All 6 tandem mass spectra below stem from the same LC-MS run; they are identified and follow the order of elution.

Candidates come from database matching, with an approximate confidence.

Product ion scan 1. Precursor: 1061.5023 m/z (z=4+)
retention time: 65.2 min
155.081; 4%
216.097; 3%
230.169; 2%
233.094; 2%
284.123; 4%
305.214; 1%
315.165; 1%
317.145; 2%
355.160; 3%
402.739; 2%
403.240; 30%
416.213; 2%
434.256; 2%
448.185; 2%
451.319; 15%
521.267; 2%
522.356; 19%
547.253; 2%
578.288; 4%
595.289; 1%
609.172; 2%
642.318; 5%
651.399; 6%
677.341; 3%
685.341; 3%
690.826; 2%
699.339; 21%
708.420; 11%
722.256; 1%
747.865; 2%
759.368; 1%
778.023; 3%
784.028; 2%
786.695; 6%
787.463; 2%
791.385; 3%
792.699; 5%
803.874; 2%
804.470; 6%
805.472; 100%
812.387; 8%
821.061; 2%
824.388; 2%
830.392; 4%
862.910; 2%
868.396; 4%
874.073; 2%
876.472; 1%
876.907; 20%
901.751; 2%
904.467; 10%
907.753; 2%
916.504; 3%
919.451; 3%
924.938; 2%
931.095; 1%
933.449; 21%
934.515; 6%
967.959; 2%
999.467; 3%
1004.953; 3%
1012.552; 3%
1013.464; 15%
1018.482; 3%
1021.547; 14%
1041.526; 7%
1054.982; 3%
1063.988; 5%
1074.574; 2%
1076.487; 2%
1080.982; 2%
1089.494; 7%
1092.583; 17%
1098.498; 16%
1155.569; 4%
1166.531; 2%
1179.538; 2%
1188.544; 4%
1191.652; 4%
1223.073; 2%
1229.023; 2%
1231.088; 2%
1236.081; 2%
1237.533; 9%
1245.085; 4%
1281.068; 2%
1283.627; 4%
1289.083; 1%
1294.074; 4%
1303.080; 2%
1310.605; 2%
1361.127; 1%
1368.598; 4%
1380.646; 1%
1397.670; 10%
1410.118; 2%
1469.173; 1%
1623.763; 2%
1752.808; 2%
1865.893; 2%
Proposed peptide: (+304.21)-ENENIHNQNPEELC(+57.02)TS(+79.97)PTLMTSQVASEPGEAK(+304.21) 90%
Explained intensity: 82%
From protein: Bridging integrator 2 (BIN2, Q9UBW5)
Position in protein: 483-514
Annotation: 451.319 [y1] | 522.356 [y2] | 651.399 [y3] | 708.420 [y4] | 805.472 [y5] | 403.240 [y5++] | 934.515 [y6] | 1021.547 [y7] | 1092.583 [y8] | 1191.652 [y9] | 1310.605 [y21++] | 434.256 [b1] | 677.341 [b3] | 791.385 [b4] | 904.467 [b5] | 1041.526 [b6] | 521.267 [b6++] | 1155.569 [b7] | 578.288 [b7++] | 1283.627 [b8] | 642.318 [b8++] | 1397.670 [b9] | 699.339 [b9++] | 747.865 [b10++] | 1623.763 [b11] | 812.387 [b11++] | 1752.808 [b12] | 876.907 [b12++] | 1865.893 [b13] | 933.449 [b13++] | 1013.464 [b14++] | 1063.988 [b15++] | 1303.080 [b19++] | 1368.598 [b20++] | 787.463 [y5-H2O] | 916.504 [y6-H2O] | 1074.574 [y8-H2O] | 1380.646 [b9-NH3] | 690.826 [b9-NH3++] | 803.874 [b11-NH3++] | 868.396 [b12-NH3++] | 924.938 [b13-NH3++] | 1004.953 [b14-NH3++] | 1054.982 [b15-H2O++] | 1098.498 [b16-H3PO4++] | 1237.533 [b18-H2O++] | 1294.074 [b19-H2O++] | 1410.118 [b21-H2O++] | 876.472 [a5] | 155.081 [PG internal] | 216.097 [SQ internal] | 233.094 [MT internal] | 284.123 [EPG internal] | 315.165 [SQV internal] | 317.145 [TSQ internal] | 355.160 [PGEA internal] | 416.213 [TSQV internal] | 448.185 [MTSQ internal] | 305.214 [tag ion]

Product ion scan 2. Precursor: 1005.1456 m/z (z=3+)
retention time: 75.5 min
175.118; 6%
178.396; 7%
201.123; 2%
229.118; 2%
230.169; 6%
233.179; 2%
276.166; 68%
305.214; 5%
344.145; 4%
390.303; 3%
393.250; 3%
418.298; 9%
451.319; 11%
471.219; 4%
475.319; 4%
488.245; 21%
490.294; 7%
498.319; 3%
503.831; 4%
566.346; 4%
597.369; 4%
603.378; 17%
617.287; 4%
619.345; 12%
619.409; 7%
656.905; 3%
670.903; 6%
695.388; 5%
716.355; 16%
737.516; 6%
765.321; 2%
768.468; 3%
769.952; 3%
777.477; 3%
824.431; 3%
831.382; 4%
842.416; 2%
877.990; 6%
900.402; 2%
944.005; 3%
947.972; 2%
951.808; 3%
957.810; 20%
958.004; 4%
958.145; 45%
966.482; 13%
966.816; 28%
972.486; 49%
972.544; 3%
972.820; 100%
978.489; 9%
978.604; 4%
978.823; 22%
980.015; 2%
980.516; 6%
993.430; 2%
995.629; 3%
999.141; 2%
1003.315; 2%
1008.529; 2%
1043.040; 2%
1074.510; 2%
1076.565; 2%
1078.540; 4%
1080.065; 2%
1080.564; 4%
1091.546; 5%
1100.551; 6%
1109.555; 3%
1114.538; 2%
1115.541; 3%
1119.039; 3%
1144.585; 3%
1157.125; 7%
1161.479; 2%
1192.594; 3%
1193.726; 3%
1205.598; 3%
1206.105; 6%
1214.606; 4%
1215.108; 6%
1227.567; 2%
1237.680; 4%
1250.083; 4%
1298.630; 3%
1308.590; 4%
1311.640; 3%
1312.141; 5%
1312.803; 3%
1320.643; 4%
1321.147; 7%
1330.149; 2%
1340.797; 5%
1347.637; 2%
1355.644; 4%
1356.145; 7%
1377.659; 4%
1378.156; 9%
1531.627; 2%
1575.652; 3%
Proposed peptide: (+304.21)-LGPGRPLPTFPTSEC(+57.02)TS(+79.97)DVEPDTR 95%
Explained intensity: 51%
From protein: ATP-dependent RNA helicase DDX54 (DDX54, Q8TDD1)
Position in protein: 59-82
Annotation: 175.118 [y1] | 276.166 [y2] | 488.245 [y4] | 617.287 [y5] | 716.355 [y6] | 831.382 [y7] | 418.298 [b1] | 475.319 [b2] | 393.250 [b5++] | 995.629 [b7] | 498.319 [b7++] | 1193.726 [b9] | 597.369 [b9++] | 1340.797 [b10] | 670.903 [b10++] | 769.952 [b12++] | 877.990 [b14++] | 958.004 [b15++] | 1008.529 [b16++] | 471.219 [y4-NH3] | 900.402 [y8-H3PO4] | 1161.479 [y10-H3PO4] | 1575.652 [y14-H3PO4] | 768.468 [b5-NH3] | 978.604 [b7-NH3] | 1043.040 [b17-H3PO4++] | 1100.551 [b18-H3PO4++] | 1214.606 [b20-H3PO4++] | 1320.643 [b22-H3PO4++] | 390.303 [a1] | 1312.803 [a10] | 972.486 [parent-H3PO4+++] | 999.141 [parent-H2O+++] | 344.145 [DVE internal] | 305.214 [tag ion] | 972.820 [parent-H3PO4+++ isotope] | 1215.108 [b20-H3PO4++ isotope] | 1321.147 [b22-H3PO4++ isotope]

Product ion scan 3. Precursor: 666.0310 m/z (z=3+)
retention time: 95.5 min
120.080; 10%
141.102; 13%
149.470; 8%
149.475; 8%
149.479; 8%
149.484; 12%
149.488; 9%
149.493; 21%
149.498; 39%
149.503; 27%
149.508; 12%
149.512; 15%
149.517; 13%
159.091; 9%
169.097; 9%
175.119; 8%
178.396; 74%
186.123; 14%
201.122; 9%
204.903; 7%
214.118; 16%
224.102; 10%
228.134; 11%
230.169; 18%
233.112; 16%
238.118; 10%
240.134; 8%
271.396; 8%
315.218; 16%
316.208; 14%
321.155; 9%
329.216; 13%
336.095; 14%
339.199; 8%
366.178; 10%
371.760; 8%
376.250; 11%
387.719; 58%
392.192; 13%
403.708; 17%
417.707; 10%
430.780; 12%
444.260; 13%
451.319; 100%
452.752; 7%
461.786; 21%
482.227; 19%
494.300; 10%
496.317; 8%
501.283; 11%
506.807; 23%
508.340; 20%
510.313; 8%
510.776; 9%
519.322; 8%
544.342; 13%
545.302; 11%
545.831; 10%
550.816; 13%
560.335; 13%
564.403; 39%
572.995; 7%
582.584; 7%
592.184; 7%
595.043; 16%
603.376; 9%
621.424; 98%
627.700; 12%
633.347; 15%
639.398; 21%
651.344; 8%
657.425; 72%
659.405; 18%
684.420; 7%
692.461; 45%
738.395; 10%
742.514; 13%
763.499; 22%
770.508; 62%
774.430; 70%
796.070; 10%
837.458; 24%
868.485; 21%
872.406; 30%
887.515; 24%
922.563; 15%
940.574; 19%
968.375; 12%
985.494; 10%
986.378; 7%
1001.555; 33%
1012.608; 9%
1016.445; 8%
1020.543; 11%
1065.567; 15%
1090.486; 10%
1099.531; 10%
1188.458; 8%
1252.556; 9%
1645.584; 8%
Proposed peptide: (+304.21)-AVS(+79.97)LLTS(+79.97)PAAGIK(+304.21) 90%; or (+304.21)-AVS(+79.97)LLT(+79.97)SPAAGIK(+304.21) 5%
The fragments leave the site open.
Explained intensity: 29%
From protein: Nuclear protein MDM1 (MDM1, Q8TC05)
Position in protein: 578-590
Annotation for the leading candidate: 451.319 [y1] | 564.403 [y2] | 621.424 [y3] | 692.461 [y4] | 763.499 [y5] | 430.780 [y6++] | 376.250 [b1] | 868.485 [b5] | 544.342 [b3-H3PO4] | 657.425 [b4-H3PO4] | 770.508 [b5-H3PO4] | 240.134 [PAA internal] | 336.095 [S(+79.97)PA internal]

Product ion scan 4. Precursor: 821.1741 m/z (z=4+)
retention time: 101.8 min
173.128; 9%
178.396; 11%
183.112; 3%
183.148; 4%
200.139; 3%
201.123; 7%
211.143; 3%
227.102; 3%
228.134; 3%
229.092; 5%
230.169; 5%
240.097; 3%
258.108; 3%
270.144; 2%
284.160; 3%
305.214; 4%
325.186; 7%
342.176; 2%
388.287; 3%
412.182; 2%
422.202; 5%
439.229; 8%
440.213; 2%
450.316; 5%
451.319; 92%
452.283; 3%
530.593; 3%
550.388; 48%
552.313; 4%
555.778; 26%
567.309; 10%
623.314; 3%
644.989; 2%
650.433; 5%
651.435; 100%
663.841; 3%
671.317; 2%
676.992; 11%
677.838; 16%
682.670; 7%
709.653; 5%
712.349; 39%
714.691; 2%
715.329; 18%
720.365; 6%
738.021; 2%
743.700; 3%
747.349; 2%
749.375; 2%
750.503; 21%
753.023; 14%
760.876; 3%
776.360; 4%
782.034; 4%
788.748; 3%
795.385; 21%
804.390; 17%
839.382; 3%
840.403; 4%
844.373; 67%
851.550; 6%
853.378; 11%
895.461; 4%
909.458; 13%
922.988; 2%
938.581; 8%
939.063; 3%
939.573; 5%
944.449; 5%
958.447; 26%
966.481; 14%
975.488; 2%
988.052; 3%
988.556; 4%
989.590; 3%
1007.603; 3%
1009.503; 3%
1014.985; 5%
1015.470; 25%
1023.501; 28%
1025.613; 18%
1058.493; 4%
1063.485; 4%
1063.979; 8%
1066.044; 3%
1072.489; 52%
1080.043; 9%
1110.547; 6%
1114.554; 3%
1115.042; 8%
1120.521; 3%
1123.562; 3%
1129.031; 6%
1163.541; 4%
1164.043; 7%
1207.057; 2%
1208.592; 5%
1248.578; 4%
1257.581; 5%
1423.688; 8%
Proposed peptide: (+304.21)-FDGSENRPFS(+79.97)PSPLNNISSTVTVK(+304.21) 99%
Explained intensity: 77%
From protein: Telomere-associated protein RIF1 (RIF1, Q5UIP0)
Position in protein: 1227-1250
Annotation: 451.319 [y1] | 550.388 [y2] | 651.435 [y3] | 750.503 [y4] | 851.550 [y5] | 938.581 [y6] | 1025.613 [y7] | 452.283 [b1] | 567.309 [b2] | 840.403 [b5] | 1110.547 [b7] | 555.778 [b7++] | 677.838 [b9++] | 853.378 [b12++] | 958.447 [b14++] | 1015.470 [b15++] | 1072.489 [b16++] | 1129.031 [b17++] | 1007.603 [y7-H2O] | 1423.688 [b10-H3PO4] | 712.349 [b10-H3PO4++] | 760.876 [b11-H3PO4++] | 804.390 [b12-H3PO4++] | 844.373 [b12-H2O++] | 909.458 [b14-H3PO4++] | 966.481 [b15-H3PO4++] | 1023.501 [b16-H3PO4++] | 1063.485 [b16-H2O++] | 1063.979 [b16-NH3++] | 1080.043 [b17-H3PO4++] | 1120.521 [b17-NH3++] | 1123.562 [b18-H3PO4++] | 1163.541 [b18-H2O++] | 1164.043 [b18-NH3++] | 1207.057 [b19-H2O++] | 1257.581 [b20-H2O++] | 173.128 [IS-CO internal] | 183.112 [IS-H2O internal] | 183.148 [PL-CO internal] | 200.139 [LN-CO internal] | 201.123 [IS internal] | 211.143 [PL internal] | 228.134 [LN internal] | 229.092 [NN internal] | 325.186 [PLN internal] | 342.176 [LNN internal] | 439.229 [PLNN internal] | 552.313 [PLNNI internal] | 623.314 [PSPLNN internal] | 305.214 [tag ion]

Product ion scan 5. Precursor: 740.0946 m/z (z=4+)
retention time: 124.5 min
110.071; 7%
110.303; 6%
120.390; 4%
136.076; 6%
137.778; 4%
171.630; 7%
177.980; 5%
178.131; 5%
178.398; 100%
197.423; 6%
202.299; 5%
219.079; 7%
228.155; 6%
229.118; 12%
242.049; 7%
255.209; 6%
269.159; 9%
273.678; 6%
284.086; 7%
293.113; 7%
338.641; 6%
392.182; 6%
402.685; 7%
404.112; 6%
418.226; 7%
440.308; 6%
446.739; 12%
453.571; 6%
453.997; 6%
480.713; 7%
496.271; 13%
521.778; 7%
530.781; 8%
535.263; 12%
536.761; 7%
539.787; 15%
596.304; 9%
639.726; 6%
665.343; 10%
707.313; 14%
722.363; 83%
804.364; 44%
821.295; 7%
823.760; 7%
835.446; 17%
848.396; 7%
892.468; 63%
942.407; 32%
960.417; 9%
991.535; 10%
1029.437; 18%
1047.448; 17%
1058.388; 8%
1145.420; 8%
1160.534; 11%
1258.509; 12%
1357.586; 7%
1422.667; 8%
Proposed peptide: (+304.21)-SESGGLGVSMVEYVLSSS(+79.97)PGDSC(+57.02)LR 85%; or (+304.21)-SESGGLGVSMVEYVLSS(+79.97)SPGDSC(+57.02)LR 15%
The fragments leave the site open.
Explained intensity: 50%
From protein: Pumilio homolog 1 (PUM1, Q14671)
Position in protein: 212-236
Annotation for the leading candidate: 535.263 [y4] | 707.313 [y6] | 804.364 [y7] | 402.685 [y7++] | 1058.388 [y9] | 1145.420 [y10] | 1258.509 [y11] | 1357.586 [y12] | 665.343 [b4] | 722.363 [b5] | 835.446 [b6] | 892.468 [b7] | 991.535 [b8] | 960.417 [y9-H3PO4] | 480.713 [y9-H3PO4++] | 1047.448 [y10-H3PO4] | 1160.534 [y11-H3PO4] | 1422.667 [y13-H3PO4] | 219.079 [SM internal] | 229.118 [VE internal] | 293.113 [EY internal] | 392.182 [VEY internal] | 136.076 [immonium Y]

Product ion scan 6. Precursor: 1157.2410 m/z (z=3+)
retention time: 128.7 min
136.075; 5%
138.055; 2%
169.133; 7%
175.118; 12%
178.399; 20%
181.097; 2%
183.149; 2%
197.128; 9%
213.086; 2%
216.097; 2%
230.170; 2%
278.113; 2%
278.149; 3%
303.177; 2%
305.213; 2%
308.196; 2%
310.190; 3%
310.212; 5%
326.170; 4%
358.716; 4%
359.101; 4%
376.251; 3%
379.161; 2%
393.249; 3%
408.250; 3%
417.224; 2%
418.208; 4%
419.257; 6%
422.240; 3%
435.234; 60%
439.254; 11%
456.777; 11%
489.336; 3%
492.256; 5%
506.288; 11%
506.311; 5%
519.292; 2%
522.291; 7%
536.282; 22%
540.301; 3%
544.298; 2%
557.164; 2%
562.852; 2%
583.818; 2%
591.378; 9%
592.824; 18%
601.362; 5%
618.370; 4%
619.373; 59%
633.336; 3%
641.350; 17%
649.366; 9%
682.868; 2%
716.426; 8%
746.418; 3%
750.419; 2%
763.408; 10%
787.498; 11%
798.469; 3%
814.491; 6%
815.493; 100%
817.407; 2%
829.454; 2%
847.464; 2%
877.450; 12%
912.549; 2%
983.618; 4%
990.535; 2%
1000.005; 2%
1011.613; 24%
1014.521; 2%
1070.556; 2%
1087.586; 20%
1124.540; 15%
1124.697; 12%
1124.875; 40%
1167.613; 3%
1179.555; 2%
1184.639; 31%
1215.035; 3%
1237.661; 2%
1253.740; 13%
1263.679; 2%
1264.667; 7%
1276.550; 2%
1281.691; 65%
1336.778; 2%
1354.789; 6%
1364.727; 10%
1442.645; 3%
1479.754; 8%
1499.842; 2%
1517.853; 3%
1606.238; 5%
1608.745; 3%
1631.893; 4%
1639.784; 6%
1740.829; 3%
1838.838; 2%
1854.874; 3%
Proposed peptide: (+304.21)-NSLPVPVLETYNTC(+57.02)DT(+79.97)PPPLNNLTPYR 99%
Explained intensity: 78%
From protein: Actin-binding protein WASF2 (WASF2, Q9Y6W5)
Position in protein: 114-140
Annotation: 175.118 [y1] | 435.234 [y3] | 536.282 [y4] | 649.366 [y5] | 763.408 [y6] | 877.450 [y7] | 990.535 [y8] | 1087.586 [y9] | 544.298 [y9++] | 1184.639 [y10] | 592.824 [y10++] | 1281.691 [y11] | 641.350 [y11++] | 419.257 [b1] | 506.288 [b2] | 619.373 [b3] | 716.426 [b4] | 815.493 [b5] | 912.549 [b6] | 1011.613 [b7] | 1124.697 [b8] | 1253.740 [b9] | 1354.789 [b10] | 1517.853 [b11] | 1631.893 [b12] | 417.224 [y3-H2O] | 418.208 [y3-NH3] | 1070.556 [y9-NH3] | 1167.613 [y10-NH3] | 583.818 [y10-H2O++] | 1263.679 [y11-H2O] | 1264.667 [y11-NH3] | 1364.727 [y12-H3PO4] | 682.868 [y12-H3PO4++] | 1479.754 [y13-H3PO4] | 1639.784 [y14-H3PO4] | 1740.829 [y15-H3PO4] | 1854.874 [y16-H3PO4] | 601.362 [b3-H2O] | 798.469 [b5-NH3] | 1336.778 [b10-H2O] | 1499.842 [b11-H2O] | 591.378 [a3] | 787.498 [a5] | 983.618 [a7] | 169.133 [PV-CO internal] | 197.128 [PV internal] | 216.097 [NT internal] | 278.113 [YN internal] | 308.196 [PPL internal] | 310.212 [LPV internal] | 379.161 [TYN internal] | 393.249 [PVPV internal] | 422.240 [PPLN internal] | 439.254 [PVLE internal] | 519.292 [PPPLN internal] | 540.301 [PVLET internal] | 633.336 [PPPLNN internal] | 136.075 [immonium Y] | 305.213 [tag ion]

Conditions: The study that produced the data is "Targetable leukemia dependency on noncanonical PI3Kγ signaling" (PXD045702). The sample was taken from Homo sapiens. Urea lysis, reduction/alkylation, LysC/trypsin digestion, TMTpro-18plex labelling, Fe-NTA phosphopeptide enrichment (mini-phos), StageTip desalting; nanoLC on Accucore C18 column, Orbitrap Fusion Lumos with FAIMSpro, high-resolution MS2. Experimental condition: extract: phosphopeptide enrichment (Fe-NTA). Proteolysis was carried out with trypsin. Acquired on Orbitrap Fusion Lumos with HCD.